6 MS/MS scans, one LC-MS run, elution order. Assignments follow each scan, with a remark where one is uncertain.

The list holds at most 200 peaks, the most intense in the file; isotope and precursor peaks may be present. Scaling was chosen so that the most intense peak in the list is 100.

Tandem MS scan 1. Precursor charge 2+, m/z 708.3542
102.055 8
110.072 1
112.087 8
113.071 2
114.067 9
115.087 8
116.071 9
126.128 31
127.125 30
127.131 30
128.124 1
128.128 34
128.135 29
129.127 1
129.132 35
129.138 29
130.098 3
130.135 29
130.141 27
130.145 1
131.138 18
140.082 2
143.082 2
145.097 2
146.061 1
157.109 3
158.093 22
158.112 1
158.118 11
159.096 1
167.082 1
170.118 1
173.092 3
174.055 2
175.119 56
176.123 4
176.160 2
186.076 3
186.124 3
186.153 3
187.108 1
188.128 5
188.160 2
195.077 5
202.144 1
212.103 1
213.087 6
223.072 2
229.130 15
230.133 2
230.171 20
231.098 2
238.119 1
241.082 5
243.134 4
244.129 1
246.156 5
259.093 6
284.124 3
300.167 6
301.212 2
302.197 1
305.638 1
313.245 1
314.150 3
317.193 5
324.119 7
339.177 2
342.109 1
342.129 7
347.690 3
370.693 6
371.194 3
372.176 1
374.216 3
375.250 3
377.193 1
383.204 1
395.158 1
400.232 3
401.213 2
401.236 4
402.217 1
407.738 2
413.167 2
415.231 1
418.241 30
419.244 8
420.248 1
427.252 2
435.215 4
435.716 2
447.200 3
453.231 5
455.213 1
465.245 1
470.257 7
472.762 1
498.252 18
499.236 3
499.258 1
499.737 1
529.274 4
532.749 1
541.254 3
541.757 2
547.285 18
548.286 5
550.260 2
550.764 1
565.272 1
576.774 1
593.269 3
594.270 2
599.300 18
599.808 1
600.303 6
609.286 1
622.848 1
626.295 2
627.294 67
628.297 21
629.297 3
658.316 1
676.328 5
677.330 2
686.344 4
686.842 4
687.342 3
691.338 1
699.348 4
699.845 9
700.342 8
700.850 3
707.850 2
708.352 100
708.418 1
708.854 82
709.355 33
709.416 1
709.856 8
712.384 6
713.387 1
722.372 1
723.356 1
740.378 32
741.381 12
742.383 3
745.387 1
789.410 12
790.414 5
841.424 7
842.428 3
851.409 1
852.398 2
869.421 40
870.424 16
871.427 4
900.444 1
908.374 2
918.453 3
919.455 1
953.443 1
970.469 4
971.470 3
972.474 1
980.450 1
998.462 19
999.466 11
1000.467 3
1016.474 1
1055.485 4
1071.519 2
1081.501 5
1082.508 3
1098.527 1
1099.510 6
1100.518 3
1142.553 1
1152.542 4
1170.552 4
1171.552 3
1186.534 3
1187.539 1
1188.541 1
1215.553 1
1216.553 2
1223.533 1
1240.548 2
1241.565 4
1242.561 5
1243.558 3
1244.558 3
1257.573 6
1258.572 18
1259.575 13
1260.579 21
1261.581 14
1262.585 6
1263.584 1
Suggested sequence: [TMT6plex]-D[Dehydrated]GNELEETAAR, 90%
Precursor mass error: +3.3 ppm; Share of listed intensity explained: 80%; Measured neutral mass: 1414.694 Da; Order not fixed by the main ion series: D1-N3
Fragment ions: 175.119 is y1, 246.156 is y2, 317.193 is y3, 418.241 is y4, 547.285 is y5, 676.328 is y6, 789.410 is y7, 918.453 is y8, 498.252 is b3, 627.294 is b4, 740.378 is b5, 869.421 is b6, 998.462 is b7, 1099.510 is b8, 1170.552 is b9, 157.109 is y1-H2O, 158.093 is y1-NH3, 229.130 is y2-NH3, 300.167 is y3-NH3, 400.232 is y4-H2O, 401.213 is y4-NH3, 529.274 is y5-H2O, 658.316 is y6-H2O, 900.444 is y8-H2O, 609.286 is b4-H2O, 722.372 is b5-H2O, 723.356 is b5-NH3, 851.409 is b6-H2O, 852.398 is b6-NH3, 980.450 is b7-H2O, 1081.501 is b8-H2O, 1152.542 is b9-H2O, 470.257 is a3, 599.300 is a4, 712.384 is a5, 841.424 is a6, 970.469 is a7, 1071.519 is a8, 1142.553 is a9, 699.348 is p-H2O^2, 699.845 is p-NH3^2, 708.352 is p^2, 115.087 is int(AA-CO), 143.082 is int(AA), 145.097 is int(TA-CO), 173.092 is int(TA), 213.087 is int(ET-H2O), 231.098 is int(ET), 241.082 is int(EE-H2O), 243.134 is int(EL), 244.129 is int(TAA), 259.093 is int(EE), 372.176 is int(ELE), 102.055 is immonium E, 112.087 is immonium R-NH3, 230.171 is tag ion, 126.128 is tag reporter, 127.125 is tag reporter, 127.131 is tag reporter, 128.124 is tag reporter, 128.128 is tag reporter, 128.135 is tag reporter, 129.127 is tag reporter, 129.132 is tag reporter, 129.138 is tag reporter, 130.135 is tag reporter, 130.141 is tag reporter, 130.145 is tag reporter, 131.138 is tag reporter, 158.112 is y1-H2O isotope, 159.096 is y1-NH3 isotope, 176.123 is y1 isotope, 230.133 is y2-NH3 isotope, 402.217 is y4-NH3 isotope, 419.244 is y4 isotope, 420.248 is y4 2nd isotope, 499.258 is b3 isotope, 548.286 is y5 isotope, 600.303 is a4 isotope, 628.297 is b4 isotope, 629.297 is b4 2nd isotope, 677.330 is y6 isotope, 700.342 is p-NH3^2 isotope, 708.854 is p^2 isotope, 709.355 is p^2 2nd isotope, 709.856 is p^2 3rd isotope, 713.387 is a5 isotope, 741.381 is b5 isotope, 742.383 is b5 2nd isotope, 790.414 is y7 isotope, 842.428 is a6 isotope, 870.424 is b6 isotope, 871.427 is b6 2nd isotope, 919.455 is y8 isotope, 971.470 is a7 isotope, 972.474 is a7 2nd isotope, 999.466 is b7 isotope, 1000.467 is b7 2nd isotope, 1082.508 is b8-H2O isotope, 1100.518 is b8 isotope, 1171.552 is b9 isotope

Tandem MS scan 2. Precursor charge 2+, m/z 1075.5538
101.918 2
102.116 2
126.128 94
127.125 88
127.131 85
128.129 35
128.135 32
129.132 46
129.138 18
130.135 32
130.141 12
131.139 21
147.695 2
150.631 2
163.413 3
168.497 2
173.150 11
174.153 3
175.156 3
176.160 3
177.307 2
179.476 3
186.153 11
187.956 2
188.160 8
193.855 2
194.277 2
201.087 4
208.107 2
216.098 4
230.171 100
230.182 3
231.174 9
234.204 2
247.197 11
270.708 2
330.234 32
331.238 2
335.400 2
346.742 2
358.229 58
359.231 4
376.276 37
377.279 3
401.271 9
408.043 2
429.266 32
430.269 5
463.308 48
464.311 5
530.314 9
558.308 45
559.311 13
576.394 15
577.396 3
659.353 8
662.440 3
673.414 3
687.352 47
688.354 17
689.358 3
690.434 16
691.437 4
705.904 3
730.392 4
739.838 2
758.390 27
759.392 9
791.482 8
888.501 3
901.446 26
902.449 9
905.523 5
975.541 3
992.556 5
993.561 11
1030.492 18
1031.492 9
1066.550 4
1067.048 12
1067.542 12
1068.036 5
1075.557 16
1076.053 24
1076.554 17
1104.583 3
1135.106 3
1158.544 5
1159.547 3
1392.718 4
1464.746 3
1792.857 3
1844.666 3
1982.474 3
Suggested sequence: [TMT6plex]-QAEEAE[Methyl]EQSNTNLSK[TMT6plex], 90%
Precursor mass error: +1.2 ppm; Share of listed intensity explained: 90%; Measured neutral mass: 2149.093 Da; Order not fixed by the main ion series: none
Fragment ions: 376.276 is y1, 463.308 is y2, 576.394 is y3, 690.434 is y4, 791.482 is y5, 905.523 is y6, 992.556 is y7, 1392.718 is y10, 358.229 is b1, 429.266 is b2, 558.308 is b3, 687.352 is b4, 758.390 is b5, 901.446 is b6, 1030.492 is b7, 1158.544 is b8, 673.414 is y4-NH3, 888.501 is y6-NH3, 330.234 is a1, 401.271 is a2, 530.314 is a3, 659.353 is a4, 730.392 is a5, 1066.550 is p-H2O^2, 1067.048 is p-NH3^2, 1075.557 is p^2, 201.087 is int(AE), 216.098 is int(QS), 230.171 is tag ion, 126.128 is tag reporter, 127.125 is tag reporter, 127.131 is tag reporter, 128.129 is tag reporter, 128.135 is tag reporter, 129.132 is tag reporter, 129.138 is tag reporter, 130.135 is tag reporter, 130.141 is tag reporter, 131.139 is tag reporter, 231.174 is tag ion isotope, 331.238 is a1 isotope, 359.231 is b1 isotope, 377.279 is y1 isotope, 430.269 is b2 isotope, 464.311 is y2 isotope, 559.311 is b3 isotope, 577.396 is y3 isotope, 688.354 is b4 isotope, 689.358 is b4 2nd isotope, 691.437 is y4 isotope, 759.392 is b5 isotope, 902.449 is b6 isotope, 1031.492 is b7 isotope, 1067.542 is p-NH3^2 isotope, 1068.036 is p-NH3^2 2nd isotope, 1076.053 is p^2 isotope, 1076.554 is p^2 2nd isotope, 1159.547 is b8 isotope

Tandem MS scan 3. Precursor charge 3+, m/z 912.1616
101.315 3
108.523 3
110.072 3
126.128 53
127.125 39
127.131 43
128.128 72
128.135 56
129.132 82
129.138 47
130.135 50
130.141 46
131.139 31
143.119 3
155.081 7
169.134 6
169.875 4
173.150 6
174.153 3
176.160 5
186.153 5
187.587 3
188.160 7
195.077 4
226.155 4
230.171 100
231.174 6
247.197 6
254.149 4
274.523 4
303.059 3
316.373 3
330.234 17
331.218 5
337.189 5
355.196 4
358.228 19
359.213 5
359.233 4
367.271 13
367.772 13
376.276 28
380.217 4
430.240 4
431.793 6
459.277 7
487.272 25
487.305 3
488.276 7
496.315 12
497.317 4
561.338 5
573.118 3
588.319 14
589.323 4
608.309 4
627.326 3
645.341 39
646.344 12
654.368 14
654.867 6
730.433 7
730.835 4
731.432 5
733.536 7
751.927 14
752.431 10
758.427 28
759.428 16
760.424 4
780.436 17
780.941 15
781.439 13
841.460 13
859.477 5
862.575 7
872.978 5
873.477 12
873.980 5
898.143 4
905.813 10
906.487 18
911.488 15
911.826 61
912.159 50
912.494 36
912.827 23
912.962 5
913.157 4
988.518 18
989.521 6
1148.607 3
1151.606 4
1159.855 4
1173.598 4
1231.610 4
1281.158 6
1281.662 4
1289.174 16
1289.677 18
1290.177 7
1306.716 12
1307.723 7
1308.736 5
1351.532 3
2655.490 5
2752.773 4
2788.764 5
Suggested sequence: [TMT6plex]-QETGITEGQGPVGEEEEK[TMT6plex]K[TMT6plex] at M+2, 99%
Share of listed intensity explained: 82%; Measured neutral mass: 2733.463 Da (M+2 peak); Order not fixed by the main ion series: G8-Q9, P11-V12, G13-E15
Fragment ions: 376.276 is y1, 733.536 is y2, 367.271 is y2^2, 862.575 is y3, 431.793 is y3^2, 496.315 is y4^2, 1306.716 is y7, 751.927 is y9^2, 780.436 is y10^2, 872.978 is y12^2, 358.228 is b1, 487.272 is b2, 588.319 is b3, 645.341 is b4, 758.427 is b5, 859.477 is b6, 988.518 is b7, 1173.598 is b9, 487.305 is y4-H2O^2, 627.326 is b4-H2O, 841.460 is b6-H2O, 330.234 is a1, 459.277 is a2, 730.433 is a5, 905.813 is p-NH3^3, 911.488 is p^3, 155.081 is int(GP), 254.149 is int(GPV), 230.171 is tag ion, 126.128 is tag reporter, 127.125 is tag reporter, 127.131 is tag reporter, 128.128 is tag reporter, 128.135 is tag reporter, 129.132 is tag reporter, 129.138 is tag reporter, 130.135 is tag reporter, 130.141 is tag reporter, 131.139 is tag reporter, 231.174 is tag ion isotope, 359.233 is b1 isotope, 367.772 is y2^2 isotope, 488.276 is b2 isotope, 589.323 is b3 isotope, 646.344 is b4 isotope, 731.432 is a5 isotope, 752.431 is y9^2 isotope, 759.428 is b5 isotope, 780.941 is y10^2 isotope, 781.439 is y10^2 2nd isotope, 873.477 is y12^2 isotope, 873.980 is y12^2 2nd isotope, 911.826 is p^3 isotope, 912.159 is p^3 2nd isotope, 912.494 is p^3 3rd isotope, 989.521 is b7 isotope, 1307.723 is y7 isotope, 1308.736 is y7 2nd isotope

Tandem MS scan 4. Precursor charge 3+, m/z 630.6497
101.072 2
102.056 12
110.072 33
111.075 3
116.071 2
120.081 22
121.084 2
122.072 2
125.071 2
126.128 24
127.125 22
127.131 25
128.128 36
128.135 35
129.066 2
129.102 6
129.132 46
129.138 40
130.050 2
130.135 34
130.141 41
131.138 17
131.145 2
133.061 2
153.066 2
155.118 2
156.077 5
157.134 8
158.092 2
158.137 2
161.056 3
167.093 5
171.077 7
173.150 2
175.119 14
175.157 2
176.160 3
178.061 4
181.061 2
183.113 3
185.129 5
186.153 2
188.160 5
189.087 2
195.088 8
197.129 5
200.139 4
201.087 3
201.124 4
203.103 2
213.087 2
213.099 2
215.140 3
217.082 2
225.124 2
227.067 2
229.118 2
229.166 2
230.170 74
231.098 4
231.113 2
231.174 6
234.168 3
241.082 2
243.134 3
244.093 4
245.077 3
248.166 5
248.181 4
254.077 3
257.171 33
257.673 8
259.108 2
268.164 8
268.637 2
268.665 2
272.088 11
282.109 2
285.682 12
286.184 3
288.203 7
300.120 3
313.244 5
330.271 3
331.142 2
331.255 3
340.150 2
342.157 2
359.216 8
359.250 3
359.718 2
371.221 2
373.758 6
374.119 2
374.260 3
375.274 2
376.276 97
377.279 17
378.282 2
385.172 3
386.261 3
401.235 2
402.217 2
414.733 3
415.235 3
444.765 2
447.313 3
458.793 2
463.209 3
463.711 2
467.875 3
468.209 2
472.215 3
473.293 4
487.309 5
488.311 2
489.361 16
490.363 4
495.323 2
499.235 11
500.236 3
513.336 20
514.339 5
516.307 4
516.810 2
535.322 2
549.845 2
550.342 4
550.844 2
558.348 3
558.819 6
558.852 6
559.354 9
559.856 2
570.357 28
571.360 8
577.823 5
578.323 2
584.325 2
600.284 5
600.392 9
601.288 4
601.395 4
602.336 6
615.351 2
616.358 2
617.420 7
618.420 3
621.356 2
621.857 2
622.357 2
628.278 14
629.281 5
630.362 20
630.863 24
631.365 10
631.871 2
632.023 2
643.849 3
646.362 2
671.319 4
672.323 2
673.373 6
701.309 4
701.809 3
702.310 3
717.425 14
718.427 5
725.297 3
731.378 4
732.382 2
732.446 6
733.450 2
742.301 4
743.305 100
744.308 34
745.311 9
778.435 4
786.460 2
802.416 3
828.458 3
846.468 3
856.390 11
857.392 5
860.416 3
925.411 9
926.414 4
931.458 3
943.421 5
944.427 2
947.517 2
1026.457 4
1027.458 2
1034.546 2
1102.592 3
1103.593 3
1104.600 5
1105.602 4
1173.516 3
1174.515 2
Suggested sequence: [TMT6plex]-GDD[Dehydrated]EDISTEFGHK[TMT6plex], 80%; or [TMT6plex]-GD[Dehydrated]DEDISTEFGHK[TMT6plex], 5%
Too few site-determining ions to place the modification firmly.
Measured neutral mass: 1888.927 Da
Fragment ions under the best match: 376.276 is y1, 513.336 is y2, 257.171 is y2^2, 570.357 is y3, 285.682 is y3^2, 717.425 is y4, 359.216 is y4^2, 846.468 is y5, 947.517 is y6, 1034.546 is y7, 402.217 is b2, 499.235 is b3, 628.278 is b4, 743.305 is b5, 856.390 is b6, 943.421 is b7, 1173.516 is b9, 359.250 is y1-NH3, 495.323 is y2-H2O, 828.458 is y5-H2O, 414.733 is y5-H2O^2, 725.297 is b5-H2O, 925.411 is b7-H2O, 1026.457 is b8-H2O, 600.284 is a4, 167.093 is int(GH-CO), 171.077 is int(ST-H2O), 183.113 is int(IS-H2O), 189.087 is int(ST), 195.088 is int(GH), 201.124 is int(IS), 203.103 is int(TE-CO), 213.087 is int(TE-H2O), 217.082 is int(ED-CO), 227.067 is int(D[Dehydrated]E), 229.118 is int(DI), 231.098 is int(TE), 245.077 is int(ED), 342.157 is int(FGH), 102.056 is immonium E, 110.072 is immonium H, 120.081 is immonium F, 230.170 is tag ion, 126.128 is tag reporter, 127.125 is tag reporter, 127.131 is tag reporter, 128.128 is tag reporter, 128.135 is tag reporter, 129.132 is tag reporter, 129.138 is tag reporter, 130.135 is tag reporter, 130.141 is tag reporter, 131.138 is tag reporter, 131.145 is tag reporter, 111.075 is immonium H isotope, 121.084 is immonium F isotope, 231.174 is tag ion isotope, 257.673 is y2^2 isotope, 286.184 is y3^2 isotope, 359.718 is y4^2 isotope, 377.279 is y1 isotope, 378.282 is y1 2nd isotope, 415.235 is y5-H2O^2 isotope, 500.236 is b3 isotope, 514.339 is y2 isotope, 571.360 is y3 isotope, 601.288 is a4 isotope, 629.281 is b4 isotope, 718.427 is y4 isotope, 744.308 is b5 isotope, 745.311 is b5 2nd isotope, 857.392 is b6 isotope, 926.414 is b7-H2O isotope, 944.427 is b7 isotope, 1027.458 is b8-H2O isotope, 1174.515 is b9 isotope

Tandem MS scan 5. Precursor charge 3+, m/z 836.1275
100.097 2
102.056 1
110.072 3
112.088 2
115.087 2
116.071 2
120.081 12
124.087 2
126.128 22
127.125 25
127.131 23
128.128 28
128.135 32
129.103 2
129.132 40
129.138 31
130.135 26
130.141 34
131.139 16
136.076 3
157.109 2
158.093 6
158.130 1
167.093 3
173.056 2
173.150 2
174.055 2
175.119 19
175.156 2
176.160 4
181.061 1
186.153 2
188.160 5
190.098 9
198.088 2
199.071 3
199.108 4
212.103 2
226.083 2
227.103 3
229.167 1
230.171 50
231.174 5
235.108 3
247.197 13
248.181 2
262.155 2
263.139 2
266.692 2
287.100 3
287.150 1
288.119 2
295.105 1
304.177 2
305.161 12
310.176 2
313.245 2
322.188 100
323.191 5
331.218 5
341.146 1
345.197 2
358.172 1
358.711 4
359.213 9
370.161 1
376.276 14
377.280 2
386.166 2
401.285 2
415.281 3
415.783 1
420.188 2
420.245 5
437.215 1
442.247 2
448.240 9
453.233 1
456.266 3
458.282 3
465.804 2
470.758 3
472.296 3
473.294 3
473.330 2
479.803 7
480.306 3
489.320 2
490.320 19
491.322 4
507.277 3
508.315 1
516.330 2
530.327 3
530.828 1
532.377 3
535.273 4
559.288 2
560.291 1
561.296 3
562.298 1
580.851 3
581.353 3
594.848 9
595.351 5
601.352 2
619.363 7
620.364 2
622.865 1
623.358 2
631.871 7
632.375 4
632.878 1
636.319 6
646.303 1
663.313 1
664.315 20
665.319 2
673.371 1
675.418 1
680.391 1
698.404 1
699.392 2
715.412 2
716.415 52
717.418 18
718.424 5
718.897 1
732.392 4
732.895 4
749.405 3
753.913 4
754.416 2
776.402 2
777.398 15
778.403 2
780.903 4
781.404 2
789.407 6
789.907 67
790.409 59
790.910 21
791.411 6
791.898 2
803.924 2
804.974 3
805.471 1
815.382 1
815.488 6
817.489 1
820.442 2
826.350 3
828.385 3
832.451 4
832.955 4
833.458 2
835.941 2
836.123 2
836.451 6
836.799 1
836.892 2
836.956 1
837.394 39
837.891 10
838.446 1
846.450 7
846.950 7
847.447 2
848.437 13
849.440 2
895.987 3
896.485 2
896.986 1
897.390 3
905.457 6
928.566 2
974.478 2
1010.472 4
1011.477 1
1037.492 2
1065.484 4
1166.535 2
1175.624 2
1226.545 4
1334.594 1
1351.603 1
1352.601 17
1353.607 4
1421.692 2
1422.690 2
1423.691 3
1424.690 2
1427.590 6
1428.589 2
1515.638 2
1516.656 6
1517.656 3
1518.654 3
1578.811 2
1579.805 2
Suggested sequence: [TMT6plex]-ELK[TMT6plex]ETEGW[Dioxidation]DIVPENK[TMT6plex], 90%
Precursor mass error: +1.4 ppm; Share of listed intensity explained: 55%; Measured neutral mass: 2505.361 Da; Order not fixed by the main ion series: none
Fragment ions: 376.276 is y1, 490.320 is y2, 619.363 is y3, 716.415 is y4, 358.711 is y4^2, 815.488 is y5, 928.566 is y6, 359.213 is b1, 472.296 is b2, 415.281 is b3^2, 479.803 is b4^2, 530.327 is b5^2, 594.848 is b6^2, 623.358 is b7^2, 732.392 is b8^2, 1578.811 is b9, 789.907 is b9^2, 846.450 is b10^2, 895.987 is b11^2, 473.294 is y2-NH3, 601.352 is y3-H2O, 698.404 is y4-H2O, 699.392 is y4-NH3, 780.903 is b9-H2O^2, 331.218 is a1, 836.123 is p^3, 288.119 is int(TEG), 341.146 is int(PEN), 102.056 is immonium E, 230.171 is tag ion, 126.128 is tag reporter, 127.125 is tag reporter, 127.131 is tag reporter, 128.128 is tag reporter, 128.135 is tag reporter, 129.132 is tag reporter, 129.138 is tag reporter, 130.135 is tag reporter, 130.141 is tag reporter, 131.139 is tag reporter, 231.174 is tag ion isotope, 377.280 is y1 isotope, 415.783 is b3^2 isotope, 480.306 is b4^2 isotope, 491.322 is y2 isotope, 530.828 is b5^2 isotope, 595.351 is b6^2 isotope, 620.364 is y3 isotope, 717.418 is y4 isotope, 718.424 is y4 2nd isotope, 732.895 is b8^2 isotope, 781.404 is b9-H2O^2 isotope, 790.409 is b9^2 isotope, 790.910 is b9^2 2nd isotope, 791.411 is b9^2 3rd isotope, 846.950 is b10^2 isotope, 847.447 is b10^2 2nd isotope, 896.485 is b11^2 isotope, 896.986 is b11^2 2nd isotope, 1579.805 is b9 isotope

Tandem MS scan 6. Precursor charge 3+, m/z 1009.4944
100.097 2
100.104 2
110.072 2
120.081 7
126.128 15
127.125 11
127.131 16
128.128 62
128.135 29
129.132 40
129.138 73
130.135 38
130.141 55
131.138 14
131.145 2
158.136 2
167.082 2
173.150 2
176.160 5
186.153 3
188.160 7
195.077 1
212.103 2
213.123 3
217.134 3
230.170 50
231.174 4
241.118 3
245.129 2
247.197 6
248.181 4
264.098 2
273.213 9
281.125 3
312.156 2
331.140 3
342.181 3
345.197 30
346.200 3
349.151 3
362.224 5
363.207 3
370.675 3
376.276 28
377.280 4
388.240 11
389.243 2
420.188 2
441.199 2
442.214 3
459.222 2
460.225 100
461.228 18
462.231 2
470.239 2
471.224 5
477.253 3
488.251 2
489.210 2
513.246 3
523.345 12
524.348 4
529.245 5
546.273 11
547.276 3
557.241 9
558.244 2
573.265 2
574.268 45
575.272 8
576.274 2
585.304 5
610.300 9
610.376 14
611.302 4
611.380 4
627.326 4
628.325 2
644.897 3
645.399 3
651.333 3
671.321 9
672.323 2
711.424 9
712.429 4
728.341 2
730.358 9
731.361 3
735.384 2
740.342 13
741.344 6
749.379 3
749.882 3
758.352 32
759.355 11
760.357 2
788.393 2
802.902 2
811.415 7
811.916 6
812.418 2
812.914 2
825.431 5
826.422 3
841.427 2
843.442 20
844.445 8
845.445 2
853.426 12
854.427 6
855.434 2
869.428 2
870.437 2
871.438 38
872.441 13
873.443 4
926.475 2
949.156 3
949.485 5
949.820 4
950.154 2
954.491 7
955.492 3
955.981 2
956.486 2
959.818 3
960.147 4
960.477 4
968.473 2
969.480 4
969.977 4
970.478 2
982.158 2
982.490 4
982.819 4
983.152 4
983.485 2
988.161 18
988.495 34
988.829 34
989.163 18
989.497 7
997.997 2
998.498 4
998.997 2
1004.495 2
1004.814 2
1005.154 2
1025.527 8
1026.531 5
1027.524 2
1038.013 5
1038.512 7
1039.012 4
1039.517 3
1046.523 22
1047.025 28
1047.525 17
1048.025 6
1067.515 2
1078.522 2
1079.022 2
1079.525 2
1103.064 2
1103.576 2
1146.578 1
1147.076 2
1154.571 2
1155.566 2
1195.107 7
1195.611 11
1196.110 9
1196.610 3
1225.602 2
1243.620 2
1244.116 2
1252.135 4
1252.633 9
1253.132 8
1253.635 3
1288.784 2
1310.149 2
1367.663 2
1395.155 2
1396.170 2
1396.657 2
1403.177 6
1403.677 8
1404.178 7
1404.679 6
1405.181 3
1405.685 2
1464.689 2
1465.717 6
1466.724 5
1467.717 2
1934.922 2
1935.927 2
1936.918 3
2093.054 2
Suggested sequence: [TMT6plex]-DDNPSLPPFERPEAE[Methyl]AM[Oxidation]C[Carbamidomethyl]TSFK[TMT6plex], 45%; or [TMT6plex]-DDNPSLPPFERPE[Methyl]AEAM[Oxidation]C[Carbamidomethyl]TSFK[TMT6plex], 40%
Too few site-determining ions to place the modification firmly.
Measured neutral mass: 3025.461 Da
Fragment ions under the best match: 376.276 is y1, 523.345 is y2, 610.376 is y3, 711.424 is y4, 345.197 is b1, 460.225 is b2, 574.268 is b3, 671.321 is b4, 758.352 is b5, 871.438 is b6, 749.379 is b11^2, 969.480 is b15^2, 1078.522 is b17^2, 954.491 is y6-CH4SO, 1025.527 is y7-CH4SO, 1465.717 is y11-CH4SO, 442.214 is b2-H2O, 557.241 is b3-NH3, 740.342 is b5-H2O, 853.426 is b6-H2O, 546.273 is a3, 730.358 is a5, 843.442 is a6, 988.161 is p-CH4SO^3, 212.103 is int(NP), 217.134 is int(PF-CO), 245.129 is int(PF), 342.181 is int(PPF), 441.199 is int(PEAE[Methyl]), 471.224 is int(PPFE), 627.326 is int(PPFER), 120.081 is immonium F, 230.170 is tag ion, 126.128 is tag reporter, 127.125 is tag reporter, 127.131 is tag reporter, 128.128 is tag reporter, 128.135 is tag reporter, 129.132 is tag reporter, 129.138 is tag reporter, 130.135 is tag reporter, 130.141 is tag reporter, 131.138 is tag reporter, 131.145 is tag reporter, 231.174 is tag ion isotope, 346.200 is b1 isotope, 377.280 is y1 isotope, 461.228 is b2 isotope, 462.231 is b2 2nd isotope, 524.348 is y2 isotope, 547.276 is a3 isotope, 558.244 is b3-NH3 isotope, 575.272 is b3 isotope, 576.274 is b3 2nd isotope, 611.380 is y3 isotope, 628.325 is int(PPFER) isotope, 672.323 is b4 isotope, 712.429 is y4 isotope, 731.361 is a5 isotope, 741.344 is b5-H2O isotope, 749.882 is b11^2 isotope, 759.355 is b5 isotope, 760.357 is b5 2nd isotope, 844.445 is a6 isotope, 845.445 is a6 2nd isotope, 854.427 is b6-H2O isotope, 855.434 is b6-H2O 2nd isotope, 872.441 is b6 isotope, 873.443 is b6 2nd isotope, 955.492 is y6-CH4SO isotope, 969.977 is b15^2 isotope, 970.478 is b15^2 2nd isotope, 988.495 is p-CH4SO^3 isotope, 988.829 is p-CH4SO^3 2nd isotope, 989.163 is p-CH4SO^3 3rd isotope, 1026.531 is y7-CH4SO isotope, 1079.022 is b17^2 isotope, 1079.525 is b17^2 2nd isotope, 1466.724 is y11-CH4SO isotope, 1467.717 is y11-CH4SO 2nd isotope

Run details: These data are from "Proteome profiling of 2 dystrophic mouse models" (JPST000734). The sample derives from Mus musculus. Sample details: strain: C57BL/6 background; material: tibialis anterior muscle; health: mixed: healthy and Duchenne muscular dystrophy models; multiplexed genotypes: wild type, mdx, mdx52 (3 mice each); fraction: IEF fraction 33. Cleavage enzyme: trypsin. Setup: Q Exactive, HCD.